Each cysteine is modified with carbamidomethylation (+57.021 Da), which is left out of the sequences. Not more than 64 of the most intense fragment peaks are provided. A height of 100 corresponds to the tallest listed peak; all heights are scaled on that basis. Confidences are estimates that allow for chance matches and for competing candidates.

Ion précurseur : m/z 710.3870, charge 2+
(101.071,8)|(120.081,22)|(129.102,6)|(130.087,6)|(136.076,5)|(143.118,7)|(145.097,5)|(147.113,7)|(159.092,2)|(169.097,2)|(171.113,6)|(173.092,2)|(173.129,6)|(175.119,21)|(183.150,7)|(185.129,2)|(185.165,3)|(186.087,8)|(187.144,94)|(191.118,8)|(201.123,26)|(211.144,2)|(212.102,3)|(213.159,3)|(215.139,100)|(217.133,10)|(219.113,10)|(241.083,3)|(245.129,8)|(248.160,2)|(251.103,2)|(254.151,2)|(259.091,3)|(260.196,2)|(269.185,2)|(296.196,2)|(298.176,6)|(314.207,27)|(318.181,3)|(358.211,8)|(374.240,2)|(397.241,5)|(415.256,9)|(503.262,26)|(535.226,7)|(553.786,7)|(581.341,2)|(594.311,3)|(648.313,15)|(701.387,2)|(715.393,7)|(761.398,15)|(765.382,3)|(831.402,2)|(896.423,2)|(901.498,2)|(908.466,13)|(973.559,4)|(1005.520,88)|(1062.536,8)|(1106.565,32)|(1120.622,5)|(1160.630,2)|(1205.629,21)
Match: TLVTPFLLNMDR (prob. 99%)
Mods: none
Chemical formula: C64H106N16O18S
Precursor error: +0.2 ppm
Intensity explained: 79%
Bonds covered: 8 of 11
Protein match: NAD(P)H oxidoreductase RTN4IP1, mitochondrial (RTN4IP1, Q8WWV3)
Location: 299-310
Organism: Homo sapiens
Neutral mass: 1418.759 Da
Order not fixed by the main ion series: T1-L2, N9-D11
Interpreted peaks:
(101.071,8) <?>|(120.081,22) <imm F>|(129.102,6) <?>|(130.087,6) <?>|(136.076,5) <?>|(143.118,7) <?>|(145.097,5) <?>|(147.113,7) <?>|(159.092,2) <?>|(169.097,2) <?>|(171.113,6) <?>|(173.092,2) <?>|(173.129,6) <internal VT-CO>|(175.119,21) <y1>|(183.150,7) <?>|(185.129,2) <?>|(185.165,3) <internal LV-CO>|(186.087,8) <?>|(187.144,94) <a2>|(191.118,8) <?>|(201.123,26) <internal VT>|(211.144,2) <?>|(212.102,3) <?>|(213.159,3) <internal LV>|(215.139,100) <b2>|(217.133,10) <internal PF-CO>|(219.113,10) <?>|(241.083,3) <?>|(245.129,8) <internal PF>|(248.160,2) <?>|(251.103,2) <?>|(254.151,2) <?>|(259.091,3) <?>|(260.196,2) <?>|(269.185,2) <?>|(296.196,2) <b3-H2O>|(298.176,6) <internal VTP>|(314.207,27) <b3>|(318.181,3) <?>|(358.211,8) <internal PFL>|(374.240,2) <?>|(397.241,5) <b4-H2O>|(415.256,9) <b4>|(503.262,26) <y8++>|(535.226,7) <y4>|(553.786,7) <y9++>|(581.341,2) <?>|(594.311,3) <y10-H2O++>|(648.313,15) <y5>|(701.387,2) <precursor-H2O++>|(715.393,7) <?>|(761.398,15) <y6>|(765.382,3) <?>|(831.402,2) <?>|(896.423,2) <?>|(901.498,2) <?>|(908.466,13) <y7>|(973.559,4) <?>|(1005.520,88) <y8>|(1062.536,8) <?>|(1106.565,32) <y9>|(1120.622,5) <?>|(1160.630,2) <?>|(1205.629,21) <y10>

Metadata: Source organism: Homo sapiens. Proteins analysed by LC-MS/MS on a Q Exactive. Recorded for this sample: method: Q Exactive, LC-MS/MS. The technique used to fragment the peptides was HCD.